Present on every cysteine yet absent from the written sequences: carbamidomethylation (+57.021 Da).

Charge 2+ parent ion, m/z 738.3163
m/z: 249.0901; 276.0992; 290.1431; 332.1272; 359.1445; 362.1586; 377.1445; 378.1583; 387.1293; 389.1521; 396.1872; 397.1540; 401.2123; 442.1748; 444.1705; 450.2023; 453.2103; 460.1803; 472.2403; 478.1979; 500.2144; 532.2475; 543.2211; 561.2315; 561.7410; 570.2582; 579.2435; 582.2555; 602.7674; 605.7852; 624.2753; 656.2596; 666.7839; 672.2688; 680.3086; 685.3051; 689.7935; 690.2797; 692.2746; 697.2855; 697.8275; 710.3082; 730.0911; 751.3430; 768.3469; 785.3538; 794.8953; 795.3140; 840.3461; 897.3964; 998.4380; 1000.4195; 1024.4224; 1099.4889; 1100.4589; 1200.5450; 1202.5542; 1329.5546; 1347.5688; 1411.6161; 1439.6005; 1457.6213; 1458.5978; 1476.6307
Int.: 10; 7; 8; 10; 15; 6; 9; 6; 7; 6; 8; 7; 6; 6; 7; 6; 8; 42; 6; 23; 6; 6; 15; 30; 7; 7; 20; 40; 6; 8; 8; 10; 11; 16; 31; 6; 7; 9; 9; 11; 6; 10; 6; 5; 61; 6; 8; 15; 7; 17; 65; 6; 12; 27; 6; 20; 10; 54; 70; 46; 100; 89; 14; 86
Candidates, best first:
- GAM[Oxidation]TTTESVEYDR - 99%
Elemental formula: C59H94N16O26S
Cleavages seen: 10 of 12
From protein: YD repeat protein (Amuc_1143, B2UR84)
Location: 846-858
Assignments: 290.14 y2 +DR, 453.21 y3 +Y, 582.26 y4 +E, 768.35 y6 +SV, 897.40 y7 +E, 998.44 y8 +T, 1099.49 y9 +T, 1200.55 y10 +T, 1347.57 y11 +M[Oxidation], 276.10 b3 +GAM[Oxidation], 377.14 b4 +T, 478.20 b5 +T, 579.24 b6 +T, 795.31 b8 +ES, 1329.55 y11-H2O, 359.14 b4-H2O, 460.18 b5-H2O, 561.23 b6-H2O, 690.28 b7-H2O, 450.20 a5, 249.09 M[Oxidation]T internal

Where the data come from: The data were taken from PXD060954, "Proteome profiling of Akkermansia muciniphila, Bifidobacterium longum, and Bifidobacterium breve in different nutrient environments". In terms of species, the sample is from Akkermansia muciniphila ATCC BAA-835. The sample: strain: ATCC BAA-835; treatment: monoculture; medium: BHI base medium; material: cell pellet; time: 24 h. Proteins were proteolysed with trypsin. Instrument = timsTOF Pro.